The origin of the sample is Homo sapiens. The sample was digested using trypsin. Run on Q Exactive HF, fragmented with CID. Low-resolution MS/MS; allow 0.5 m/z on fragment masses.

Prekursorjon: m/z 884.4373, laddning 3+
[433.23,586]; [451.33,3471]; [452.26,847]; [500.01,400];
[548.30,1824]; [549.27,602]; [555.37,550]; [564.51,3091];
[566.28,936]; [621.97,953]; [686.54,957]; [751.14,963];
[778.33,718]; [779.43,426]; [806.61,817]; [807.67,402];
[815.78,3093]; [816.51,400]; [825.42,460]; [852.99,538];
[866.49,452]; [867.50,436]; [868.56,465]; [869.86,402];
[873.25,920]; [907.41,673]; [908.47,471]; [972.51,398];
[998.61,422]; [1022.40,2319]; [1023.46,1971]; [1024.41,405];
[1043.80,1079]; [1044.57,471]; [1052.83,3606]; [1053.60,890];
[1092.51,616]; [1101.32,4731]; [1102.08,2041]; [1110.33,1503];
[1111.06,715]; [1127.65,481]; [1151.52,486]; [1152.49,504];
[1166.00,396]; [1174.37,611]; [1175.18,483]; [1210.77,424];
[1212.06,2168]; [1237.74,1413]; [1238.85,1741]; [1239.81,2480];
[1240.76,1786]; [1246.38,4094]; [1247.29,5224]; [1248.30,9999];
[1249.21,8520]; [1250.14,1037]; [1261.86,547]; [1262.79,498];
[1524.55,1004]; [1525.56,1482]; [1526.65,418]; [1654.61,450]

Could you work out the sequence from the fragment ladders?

Precursor record: m/z 884.4373 | charge 3+ | neutral mass 2650.290 Da.

y series read C-terminus first; origin at water plus a proton (19.018):
y1 451.33: +432.31 = K(+304.21)
y2 566.28: +114.95 = D
y3 998.61: +432.33 = K(+304.21)
y4 1127.65: +129.04 = E
From the final y ion to the whole peptide (MH+): 1523.65 = a gap (residues unknown)

b series, reading in from the N-terminus, initial value a proton (1.007):
b1 433.23: +432.22 = Q with the terminal +304.21
b2 548.30: +115.07 = D
b4 778.33: +230.03 = a gap that fits D + D, or E + T, or M + V (order open)
b5 907.41: +129.08 = E
b6 1022.40: +114.99 = D
b7 1151.52: +129.12 = E
b? 1524.55: +373.03 = a gap (residues unknown)

Putting the steps together: (+304.21)-QD<gap 230.03>EDE<gap 373.03>EK(+304.21)DK(+304.21). This is not a full sequence.

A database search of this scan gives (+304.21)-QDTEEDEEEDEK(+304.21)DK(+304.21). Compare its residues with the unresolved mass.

TE accounts for the 230.03 gap (calc. 230.090).
EED accounts for the 373.03 gap (calc. 373.112).
Whole peptide: calculated 2650.292 Da, measured 2650.290.

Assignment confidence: 0.99
Explained peaks: 1101.32 [b13^2], 1052.83 [y12^2], 451.33 [y1], 815.78 [y8^2], 564.51 [y4^2], 1022.40 [b6], 548.30 [b2], 1110.33 [y13^2], 1043.80 [b12^2 or y12-18^2], 1524.55 [b10], 751.14 [y7^2], 686.54 [y6^2], 621.97 [y5^2], 566.28 [y2], 873.25 [y9^2], 452.26 [y1 isotope], 806.61 [y8-18^2], 778.33 [b4], 907.41 [b5], 433.23 [b1], 1151.52 [b7], 1127.65 [y4], 908.47 [b5 isotope], 779.43 [b4 isotope], 998.61 [y3], 500.01 [y3^2]